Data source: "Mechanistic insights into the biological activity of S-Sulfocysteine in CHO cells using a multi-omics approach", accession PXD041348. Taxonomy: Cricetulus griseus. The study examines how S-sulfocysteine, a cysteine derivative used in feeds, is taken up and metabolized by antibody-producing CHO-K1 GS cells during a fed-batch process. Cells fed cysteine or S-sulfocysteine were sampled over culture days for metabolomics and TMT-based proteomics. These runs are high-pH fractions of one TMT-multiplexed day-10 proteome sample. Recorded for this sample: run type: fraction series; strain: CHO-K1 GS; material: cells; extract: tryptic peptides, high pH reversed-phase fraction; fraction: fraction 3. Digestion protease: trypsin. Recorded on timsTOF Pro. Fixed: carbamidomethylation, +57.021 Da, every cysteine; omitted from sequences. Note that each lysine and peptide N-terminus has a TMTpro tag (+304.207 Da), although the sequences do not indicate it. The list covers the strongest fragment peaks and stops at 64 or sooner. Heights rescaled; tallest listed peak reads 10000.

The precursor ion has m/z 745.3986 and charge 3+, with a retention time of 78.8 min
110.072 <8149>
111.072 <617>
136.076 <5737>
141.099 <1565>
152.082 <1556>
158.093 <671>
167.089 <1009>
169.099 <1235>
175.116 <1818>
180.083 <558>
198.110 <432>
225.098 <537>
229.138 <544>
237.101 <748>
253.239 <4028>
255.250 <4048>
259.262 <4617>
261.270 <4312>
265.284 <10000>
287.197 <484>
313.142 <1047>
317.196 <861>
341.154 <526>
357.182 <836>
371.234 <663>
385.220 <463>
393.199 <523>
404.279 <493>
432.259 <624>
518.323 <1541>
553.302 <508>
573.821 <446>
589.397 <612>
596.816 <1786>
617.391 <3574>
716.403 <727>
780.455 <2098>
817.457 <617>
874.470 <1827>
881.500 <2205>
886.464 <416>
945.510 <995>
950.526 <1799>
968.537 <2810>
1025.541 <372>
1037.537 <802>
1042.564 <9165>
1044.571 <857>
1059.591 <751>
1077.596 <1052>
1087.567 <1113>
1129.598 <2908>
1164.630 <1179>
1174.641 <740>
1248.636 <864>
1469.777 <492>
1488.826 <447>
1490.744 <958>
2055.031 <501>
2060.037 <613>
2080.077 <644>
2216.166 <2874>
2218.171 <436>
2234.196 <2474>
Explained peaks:
y1 175.116
y6 716.403
y7 817.457
y8 874.470
y9 945.510
y10 1042.564
y11 1129.598
b1 404.279
b2 518.323
b3 617.391
b4 780.455
b5 881.500
b6 968.537
b7^2 553.302
b8^2 596.816
b17 2060.037
y1-NH3 158.093
y3-NH3 385.220
y10-NH3 1025.541
y12-H2O 1248.636
b6-H2O 950.526
b7-H2O 1087.567
a3 589.397
internal SH 225.098
H immonium 110.072
Y immonium 136.076
Best match: VNVYTSHSPAGTSVQNLR
ID confidence: 99%
Competing matches: none close
Modified residues: only the fixed ones
Formula: C90[13C]7H157N27[15N]2O31
Matched intensity: 49%
Bond coverage: 13 of 17
Neutral mass: 2233.174 Da